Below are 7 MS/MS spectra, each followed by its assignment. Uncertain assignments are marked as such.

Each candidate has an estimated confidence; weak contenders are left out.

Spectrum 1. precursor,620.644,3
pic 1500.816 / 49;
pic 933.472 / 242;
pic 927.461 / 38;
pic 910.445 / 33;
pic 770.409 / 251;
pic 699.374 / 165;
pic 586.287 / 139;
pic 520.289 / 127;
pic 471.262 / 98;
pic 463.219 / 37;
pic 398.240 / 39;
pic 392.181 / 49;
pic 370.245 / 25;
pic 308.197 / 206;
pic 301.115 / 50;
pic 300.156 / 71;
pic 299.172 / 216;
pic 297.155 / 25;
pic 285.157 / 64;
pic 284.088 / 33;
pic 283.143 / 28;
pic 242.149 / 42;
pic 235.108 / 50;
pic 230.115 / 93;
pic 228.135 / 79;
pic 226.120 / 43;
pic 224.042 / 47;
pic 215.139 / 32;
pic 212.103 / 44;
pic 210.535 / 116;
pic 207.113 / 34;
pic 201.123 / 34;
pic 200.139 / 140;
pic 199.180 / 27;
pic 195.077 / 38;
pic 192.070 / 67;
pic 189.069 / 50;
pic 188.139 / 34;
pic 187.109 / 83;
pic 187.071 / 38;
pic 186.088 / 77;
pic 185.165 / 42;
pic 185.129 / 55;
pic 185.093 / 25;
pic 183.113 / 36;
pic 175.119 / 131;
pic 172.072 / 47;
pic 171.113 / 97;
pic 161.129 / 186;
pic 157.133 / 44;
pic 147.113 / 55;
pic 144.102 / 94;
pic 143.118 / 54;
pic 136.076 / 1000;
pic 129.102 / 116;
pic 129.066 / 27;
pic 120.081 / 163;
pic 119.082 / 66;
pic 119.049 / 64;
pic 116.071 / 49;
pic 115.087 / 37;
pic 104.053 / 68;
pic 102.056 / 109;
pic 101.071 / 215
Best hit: no reliable match

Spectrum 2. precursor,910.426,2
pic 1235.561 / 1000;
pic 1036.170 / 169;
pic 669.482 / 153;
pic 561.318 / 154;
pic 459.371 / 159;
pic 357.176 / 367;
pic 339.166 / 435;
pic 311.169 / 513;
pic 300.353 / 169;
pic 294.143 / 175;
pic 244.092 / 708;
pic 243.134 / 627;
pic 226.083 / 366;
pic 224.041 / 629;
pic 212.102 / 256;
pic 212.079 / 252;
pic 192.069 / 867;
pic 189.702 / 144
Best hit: ENLEVSDEEVDAELTK (prob. 0.90)
Backbone bonds with an ion: 4 of 15
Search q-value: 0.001
Protein match: Trigger factor (tig, P80698)
Peaks accounted for:
pic 1235.561 / 1000 <y11>;
pic 1036.170 / 169 <unknown>;
pic 669.482 / 153 <unknown>;
pic 561.318 / 154 <y5>;
pic 459.371 / 159 <unknown>;
pic 357.176 / 367 <b3>;
pic 339.166 / 435 <b3-18>;
pic 311.169 / 513 <unknown>;
pic 300.353 / 169 <unknown>;
pic 294.143 / 175 <unknown>;
pic 244.092 / 708 <b2>;
pic 243.134 / 627 <int(LE)>;
pic 226.083 / 366 <b2-18>;
pic 224.041 / 629 <unknown>;
pic 212.102 / 256 <unknown>;
pic 212.079 / 252 <unknown>;
pic 192.069 / 867 <unknown>;
pic 189.702 / 144 <unknown>

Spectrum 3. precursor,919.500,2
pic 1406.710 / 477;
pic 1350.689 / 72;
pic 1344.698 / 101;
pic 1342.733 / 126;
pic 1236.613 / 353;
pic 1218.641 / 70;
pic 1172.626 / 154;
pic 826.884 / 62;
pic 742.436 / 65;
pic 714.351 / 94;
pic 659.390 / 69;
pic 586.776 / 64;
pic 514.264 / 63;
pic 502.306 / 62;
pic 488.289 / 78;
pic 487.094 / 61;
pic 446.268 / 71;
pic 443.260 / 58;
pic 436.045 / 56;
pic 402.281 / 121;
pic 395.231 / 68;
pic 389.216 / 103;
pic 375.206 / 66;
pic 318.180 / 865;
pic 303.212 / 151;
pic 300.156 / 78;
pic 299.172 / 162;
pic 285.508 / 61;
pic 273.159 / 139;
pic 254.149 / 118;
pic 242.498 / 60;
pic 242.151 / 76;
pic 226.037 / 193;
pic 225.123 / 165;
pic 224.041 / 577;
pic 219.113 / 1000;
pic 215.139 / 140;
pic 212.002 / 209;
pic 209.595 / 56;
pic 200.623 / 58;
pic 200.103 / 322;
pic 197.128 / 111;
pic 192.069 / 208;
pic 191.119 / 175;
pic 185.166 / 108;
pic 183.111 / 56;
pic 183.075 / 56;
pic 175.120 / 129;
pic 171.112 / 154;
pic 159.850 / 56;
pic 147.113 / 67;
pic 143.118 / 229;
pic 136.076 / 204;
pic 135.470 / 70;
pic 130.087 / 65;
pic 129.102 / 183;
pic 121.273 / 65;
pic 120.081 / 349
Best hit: FAVLGLTESLM[+15.9949]QEVRK at M+1 (prob. 0.99)
Backbone bonds with an ion: 9 of 15
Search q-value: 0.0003
Protein match: Uncharacterized oxidoreductase YoxD (yoxD, P14802)
Peaks accounted for:
pic 1406.710 / 477 <y12>;
pic 1350.689 / 72 <unknown>;
pic 1344.698 / 101 <unknown>;
pic 1342.733 / 126 <y12-64>;
pic 1236.613 / 353 <y10>;
pic 1218.641 / 70 <unknown>;
pic 1172.626 / 154 <y10-64>;
pic 826.884 / 62 <unknown>;
pic 742.436 / 65 <unknown>;
pic 714.351 / 94 <unknown>;
pic 659.390 / 69 <y5>;
pic 586.776 / 64 <unknown>;
pic 514.264 / 63 <unknown>;
pic 502.306 / 62 <unknown>;
pic 488.289 / 78 <b5>;
pic 487.094 / 61 <unknown>;
pic 446.268 / 71 <unknown>;
pic 443.260 / 58 <unknown>;
pic 436.045 / 56 <unknown>;
pic 402.281 / 121 <y3>;
pic 395.231 / 68 <unknown>;
pic 389.216 / 103 <unknown>;
pic 375.206 / 66 <unknown>;
pic 318.180 / 865 <b3>;
pic 303.212 / 151 <y2>;
pic 300.156 / 78 <unknown>;
pic 299.172 / 162 <unknown>;
pic 285.508 / 61 <unknown>;
pic 273.159 / 139 <unknown>;
pic 254.149 / 118 <unknown>;
pic 242.498 / 60 <unknown>;
pic 242.151 / 76 <unknown>;
pic 226.037 / 193 <unknown>;
pic 225.123 / 165 <unknown>;
pic 224.041 / 577 <unknown>;
pic 219.113 / 1000 <b2>;
pic 215.139 / 140 <int(LT)>;
pic 212.002 / 209 <unknown>;
pic 209.595 / 56 <unknown>;
pic 200.623 / 58 <unknown>;
pic 200.103 / 322 <unknown>;
pic 197.128 / 111 <int(LT-18)>;
pic 192.069 / 208 <unknown>;
pic 191.119 / 175 <a2>;
pic 185.166 / 108 <unknown>;
pic 183.111 / 56 <unknown>;
pic 183.075 / 56 <unknown>;
pic 175.120 / 129 <unknown>;
pic 171.112 / 154 <int(AV)>;
pic 159.850 / 56 <unknown>;
pic 147.113 / 67 <y1>;
pic 143.118 / 229 <int(AV-28)>;
pic 136.076 / 204 <unknown>;
pic 135.470 / 70 <unknown>;
pic 130.087 / 65 <y1-17>;
pic 129.102 / 183 <y1-18>;
pic 121.273 / 65 <unknown>;
pic 120.081 / 349 <imm(F)>

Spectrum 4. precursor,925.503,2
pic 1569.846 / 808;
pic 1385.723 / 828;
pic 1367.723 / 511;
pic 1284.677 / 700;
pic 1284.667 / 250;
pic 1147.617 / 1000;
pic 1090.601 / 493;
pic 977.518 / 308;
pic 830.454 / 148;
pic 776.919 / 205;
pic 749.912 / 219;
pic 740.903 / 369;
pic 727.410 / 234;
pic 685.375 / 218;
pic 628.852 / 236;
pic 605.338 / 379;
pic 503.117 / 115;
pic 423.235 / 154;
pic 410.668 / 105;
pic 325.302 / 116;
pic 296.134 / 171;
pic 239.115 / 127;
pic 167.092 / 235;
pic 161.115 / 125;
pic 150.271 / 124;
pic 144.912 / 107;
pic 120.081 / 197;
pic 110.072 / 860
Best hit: RSTIFPQFIGHTIAVY (prob. 0.99)
Backbone bonds with an ion: 9 of 15
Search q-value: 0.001
Protein match: Small ribosomal subunit protein uS19 (rpsS, P21476)
Peaks accounted for:
pic 1569.846 / 808 <b14>;
pic 1385.723 / 828 <b12>;
pic 1367.723 / 511 <b12-18>;
pic 1284.677 / 700 <b11>;
pic 1284.667 / 250 <unknown>;
pic 1147.617 / 1000 <b10>;
pic 1090.601 / 493 <b9>;
pic 977.518 / 308 <b8>;
pic 830.454 / 148 <b7>;
pic 776.919 / 205 <b14-17^2>;
pic 749.912 / 219 <b13^2>;
pic 740.903 / 369 <b13-18^2>;
pic 727.410 / 234 <unknown>;
pic 685.375 / 218 <unknown>;
pic 628.852 / 236 <unknown>;
pic 605.338 / 379 <b5>;
pic 503.117 / 115 <unknown>;
pic 423.235 / 154 <int(HTIA)>;
pic 410.668 / 105 <unknown>;
pic 325.302 / 116 <unknown>;
pic 296.134 / 171 <int(GHT)>;
pic 239.115 / 127 <int(HT)>;
pic 167.092 / 235 <unknown>;
pic 161.115 / 125 <unknown>;
pic 150.271 / 124 <unknown>;
pic 144.912 / 107 <unknown>;
pic 120.081 / 197 <imm(F)>;
pic 110.072 / 860 <imm(H)>

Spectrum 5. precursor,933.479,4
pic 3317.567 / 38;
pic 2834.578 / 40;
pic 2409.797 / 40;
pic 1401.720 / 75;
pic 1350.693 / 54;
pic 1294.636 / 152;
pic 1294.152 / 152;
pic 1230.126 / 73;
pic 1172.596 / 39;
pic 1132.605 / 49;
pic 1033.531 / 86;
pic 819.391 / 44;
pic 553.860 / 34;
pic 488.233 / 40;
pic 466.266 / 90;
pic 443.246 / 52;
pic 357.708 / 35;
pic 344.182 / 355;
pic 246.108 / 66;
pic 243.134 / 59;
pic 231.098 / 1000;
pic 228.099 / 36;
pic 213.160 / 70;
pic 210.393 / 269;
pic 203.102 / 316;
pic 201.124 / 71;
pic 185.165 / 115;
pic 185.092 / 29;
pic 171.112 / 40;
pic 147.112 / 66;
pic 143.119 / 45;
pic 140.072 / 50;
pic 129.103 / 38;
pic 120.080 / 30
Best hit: TEIVTSGLETIEDEDLIERENIVVTLTHN[+0.9840]GYVK (prob. 0.85)
Backbone bonds with an ion: 10 of 32
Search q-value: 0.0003
Protein match: DNA gyrase subunit A (gyrA, P05653)
Peaks accounted for:
pic 3317.567 / 38 <unknown>;
pic 2834.578 / 40 <unknown>;
pic 2409.797 / 40 <unknown>;
pic 1401.720 / 75 <unknown>;
pic 1350.693 / 54 <y23^2>;
pic 1294.636 / 152 <unknown>;
pic 1294.152 / 152 <y22^2>;
pic 1230.126 / 73 <unknown>;
pic 1172.596 / 39 <unknown>;
pic 1132.605 / 49 <y10>;
pic 1033.531 / 86 <y9>;
pic 819.391 / 44 <y7>;
pic 553.860 / 34 <unknown>;
pic 488.233 / 40 <unknown>;
pic 466.266 / 90 <y4>;
pic 443.246 / 52 <b4>;
pic 357.708 / 35 <unknown>;
pic 344.182 / 355 <b3>;
pic 246.108 / 66 <int(TSG)>;
pic 243.134 / 59 <int(EI)>;
pic 231.098 / 1000 <b2>;
pic 228.099 / 36 <int(TSG-18)>;
pic 213.160 / 70 <int(IV)>;
pic 210.393 / 269 <unknown>;
pic 203.102 / 316 <a2>;
pic 201.124 / 71 <int(VT)>;
pic 185.165 / 115 <int(IV-28)>;
pic 185.092 / 29 <unknown>;
pic 171.112 / 40 <int(GL)>;
pic 147.112 / 66 <y1>;
pic 143.119 / 45 <int(GL-28)>;
pic 140.072 / 50 <unknown>;
pic 129.103 / 38 <y1-18>;
pic 120.080 / 30 <unknown>

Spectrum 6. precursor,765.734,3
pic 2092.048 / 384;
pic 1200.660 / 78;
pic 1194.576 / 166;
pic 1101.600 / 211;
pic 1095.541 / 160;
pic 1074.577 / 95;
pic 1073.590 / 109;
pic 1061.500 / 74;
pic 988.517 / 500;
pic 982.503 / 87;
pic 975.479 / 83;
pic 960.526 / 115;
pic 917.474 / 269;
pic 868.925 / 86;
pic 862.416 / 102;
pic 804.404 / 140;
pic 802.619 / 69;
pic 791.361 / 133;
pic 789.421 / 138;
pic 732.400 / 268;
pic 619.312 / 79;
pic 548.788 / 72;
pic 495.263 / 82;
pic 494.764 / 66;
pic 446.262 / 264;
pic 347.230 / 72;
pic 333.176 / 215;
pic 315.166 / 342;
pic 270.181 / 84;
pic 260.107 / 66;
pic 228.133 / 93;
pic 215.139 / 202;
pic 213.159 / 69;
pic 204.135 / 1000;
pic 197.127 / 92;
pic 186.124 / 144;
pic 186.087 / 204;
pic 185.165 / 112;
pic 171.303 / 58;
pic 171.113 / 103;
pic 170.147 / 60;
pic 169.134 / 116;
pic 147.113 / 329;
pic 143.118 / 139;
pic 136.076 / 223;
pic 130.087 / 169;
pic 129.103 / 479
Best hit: RLYEGIGQAIVQAADEILEGK + a sodium ion in place of a proton (+21.982 Da) (site open) (prob. 0.90)
Protein match: Aspartate ammonia-lyase (ansB, P26899)
Peaks accounted for:
pic 2092.048 / 384 <b19>;
pic 1200.660 / 78 <b11>;
pic 1194.576 / 166 <y11>;
pic 1101.600 / 211 <b10>;
pic 1095.541 / 160 <y10>;
pic 1074.577 / 95 <unknown>;
pic 1073.590 / 109 <unknown>;
pic 1061.500 / 74 <unknown>;
pic 988.517 / 500 <b9>;
pic 982.503 / 87 <unknown>;
pic 975.479 / 83 <unknown>;
pic 960.526 / 115 <a9>;
pic 917.474 / 269 <b8>;
pic 868.925 / 86 <b16^2>;
pic 862.416 / 102 <unknown>;
pic 804.404 / 140 <b15^2>;
pic 802.619 / 69 <unknown>;
pic 791.361 / 133 <unknown>;
pic 789.421 / 138 <b7>;
pic 732.400 / 268 <b6>;
pic 619.312 / 79 <b5>;
pic 548.788 / 72 <unknown>;
pic 495.263 / 82 <b9^2+i>;
pic 494.764 / 66 <b9^2>;
pic 446.262 / 264 <y4>;
pic 347.230 / 72 <unknown>;
pic 333.176 / 215 <y3>;
pic 315.166 / 342 <y3-18>;
pic 270.181 / 84 <unknown>;
pic 260.107 / 66 <unknown>;
pic 228.133 / 93 <int(VQ)>;
pic 215.139 / 202 <unknown>;
pic 213.159 / 69 <int(IV)>;
pic 204.135 / 1000 <y2>;
pic 197.127 / 92 <unknown>;
pic 186.124 / 144 <y2-18>;
pic 186.087 / 204 <int(GQ)>;
pic 185.165 / 112 <int(IV-28)>;
pic 171.303 / 58 <unknown>;
pic 171.113 / 103 <int(GI)>;
pic 170.147 / 60 <unknown>;
pic 169.134 / 116 <unknown>;
pic 147.113 / 329 <y1>;
pic 143.118 / 139 <int(GI-28)>;
pic 136.076 / 223 <imm(Y)>;
pic 130.087 / 169 <y1-17>;
pic 129.103 / 479 <y1-18>

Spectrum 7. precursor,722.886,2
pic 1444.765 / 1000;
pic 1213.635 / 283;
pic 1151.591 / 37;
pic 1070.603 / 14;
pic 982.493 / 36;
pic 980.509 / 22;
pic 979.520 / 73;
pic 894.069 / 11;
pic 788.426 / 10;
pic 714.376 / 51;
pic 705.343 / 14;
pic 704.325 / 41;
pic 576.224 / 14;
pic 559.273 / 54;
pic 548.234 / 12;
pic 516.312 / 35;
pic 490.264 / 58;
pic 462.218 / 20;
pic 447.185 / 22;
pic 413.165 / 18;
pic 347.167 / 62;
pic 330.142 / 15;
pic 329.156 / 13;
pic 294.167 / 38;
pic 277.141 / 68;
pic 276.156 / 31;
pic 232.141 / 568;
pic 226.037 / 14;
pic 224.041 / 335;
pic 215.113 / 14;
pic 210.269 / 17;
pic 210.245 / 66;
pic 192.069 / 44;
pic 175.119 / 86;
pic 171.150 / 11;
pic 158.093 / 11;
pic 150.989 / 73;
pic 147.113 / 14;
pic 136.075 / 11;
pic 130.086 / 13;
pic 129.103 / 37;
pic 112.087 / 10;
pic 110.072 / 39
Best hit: HRLQYVTTVN[+0.9840]GR (prob. 0.85)
Backbone bonds with an ion: 4 of 11
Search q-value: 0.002
Protein match: UDP-N-acetylmuramoylalanine--D-glutamate ligase (murD, Q03522)
Peaks accounted for:
pic 1444.765 / 1000 <precursor>;
pic 1213.635 / 283 <b10>;
pic 1151.591 / 37 <unknown>;
pic 1070.603 / 14 <unknown>;
pic 982.493 / 36 <unknown>;
pic 980.509 / 22 <unknown>;
pic 979.520 / 73 <unknown>;
pic 894.069 / 11 <unknown>;
pic 788.426 / 10 <unknown>;
pic 714.376 / 51 <precursor-17^2>;
pic 705.343 / 14 <unknown>;
pic 704.325 / 41 <unknown>;
pic 576.224 / 14 <unknown>;
pic 559.273 / 54 <unknown>;
pic 548.234 / 12 <unknown>;
pic 516.312 / 35 <unknown>;
pic 490.264 / 58 <unknown>;
pic 462.218 / 20 <unknown>;
pic 447.185 / 22 <unknown>;
pic 413.165 / 18 <unknown>;
pic 347.167 / 62 <y3>;
pic 330.142 / 15 <y3-17>;
pic 329.156 / 13 <y3-18>;
pic 294.167 / 38 <b2>;
pic 277.141 / 68 <b2-17>;
pic 276.156 / 31 <b2-18>;
pic 232.141 / 568 <y2>;
pic 226.037 / 14 <unknown>;
pic 224.041 / 335 <unknown>;
pic 215.113 / 14 <y2-17>;
pic 210.269 / 17 <unknown>;
pic 210.245 / 66 <unknown>;
pic 192.069 / 44 <unknown>;
pic 175.119 / 86 <y1>;
pic 171.150 / 11 <unknown>;
pic 158.093 / 11 <y1-17>;
pic 150.989 / 73 <unknown>;
pic 147.113 / 14 <unknown>;
pic 136.075 / 11 <imm(Y)>;
pic 130.086 / 13 <unknown>;
pic 129.103 / 37 <unknown>;
pic 112.087 / 10 <imm(R-17)>;
pic 110.072 / 39 <imm(H)>

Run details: The specimen is from Bacillus subtilis subsp. subtilis str. 168. The proteins underwent trypsin digestion. For these measurements the instrument was Q Exactive.